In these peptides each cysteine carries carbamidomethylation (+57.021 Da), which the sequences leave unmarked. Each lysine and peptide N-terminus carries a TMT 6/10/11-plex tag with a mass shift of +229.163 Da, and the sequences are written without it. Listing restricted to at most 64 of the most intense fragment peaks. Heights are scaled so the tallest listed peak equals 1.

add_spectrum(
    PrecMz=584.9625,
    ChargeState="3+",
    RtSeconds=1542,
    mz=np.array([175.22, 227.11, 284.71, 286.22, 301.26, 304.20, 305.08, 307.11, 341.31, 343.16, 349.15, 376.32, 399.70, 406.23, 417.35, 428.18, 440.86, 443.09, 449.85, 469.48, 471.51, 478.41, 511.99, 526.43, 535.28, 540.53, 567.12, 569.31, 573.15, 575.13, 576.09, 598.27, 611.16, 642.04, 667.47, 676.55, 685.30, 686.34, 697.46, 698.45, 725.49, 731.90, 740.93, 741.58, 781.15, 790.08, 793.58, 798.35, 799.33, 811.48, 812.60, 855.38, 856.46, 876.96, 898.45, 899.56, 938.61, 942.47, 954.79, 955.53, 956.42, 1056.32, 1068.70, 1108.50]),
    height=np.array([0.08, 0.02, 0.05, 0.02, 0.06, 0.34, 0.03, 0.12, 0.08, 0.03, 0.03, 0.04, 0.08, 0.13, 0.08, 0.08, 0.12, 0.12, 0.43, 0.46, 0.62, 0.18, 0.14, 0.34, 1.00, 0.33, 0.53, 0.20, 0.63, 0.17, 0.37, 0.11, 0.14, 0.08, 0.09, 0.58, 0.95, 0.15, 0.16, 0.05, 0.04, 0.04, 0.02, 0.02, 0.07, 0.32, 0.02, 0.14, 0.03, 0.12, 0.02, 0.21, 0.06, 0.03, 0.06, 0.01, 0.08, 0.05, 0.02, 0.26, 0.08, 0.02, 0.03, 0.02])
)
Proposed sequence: LGAPENSGIS[Phospho]TLER, probability 60% / LGAPENSGIST[Phospho]LER, probability 35%
The site of the modification is ambiguous.
Protein: FERM, ARHGEF and pleckstrin domain-containing protein 1 (FARP1, Q9Y4F1) | Residues: 14-27 | Taxon: Homo sapiens | Measured neutral mass: 1751.866 Da
Peak assignments for the first candidate: 175.22 y1 | 304.20 y2 | 417.35 y3 | 685.30 y5 | 798.35 y6 | 399.70 y6^2 | 855.38 y7 | 428.18 y7^2 | 942.47 y8 | 642.04 y11^2 | 284.71 b4^2 | 697.46 b5 | 811.48 b6 | 406.23 b6^2 | 898.45 b7 | 449.85 b7^2 | 955.53 b8 | 478.41 b8^2 | 1068.70 b9 | 535.28 b9^2 | 725.49 b12^2 | 790.08 b13^2 | 440.86 b7-18^2 | 469.48 b8-18^2 | 569.31 b10-98^2 | 676.55 b12-98^2 | 740.93 b13-98^2 | 471.51 y8^2 or b3 | 686.34 y5 iso1 | 698.45 b5 iso1 | 799.33 y6 iso1 | 812.60 b6 iso1 | 856.46 y7 iso1 | 899.56 b7 iso1 | 956.42 b8 iso1

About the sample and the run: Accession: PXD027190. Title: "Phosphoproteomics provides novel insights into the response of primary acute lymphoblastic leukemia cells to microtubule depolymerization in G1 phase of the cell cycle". Sample organism: Homo sapiens. Conditions of this sample: strain: ALL-5 primary acute lymphoblastic leukemia cells; material: cells (G1 phase, elutriated); health: acute lymphoblastic leukemia; medium: Iscove's Modified Dulbecco's Medium with supplements; extract: phosphopeptide enriched (TiO2 and Fe-NTA). Digested with trypsin. Measurements were performed with Orbitrap Fusion Lumos as the instrument. Low-resolution MS/MS; allow 0.5 m/z on fragment masses.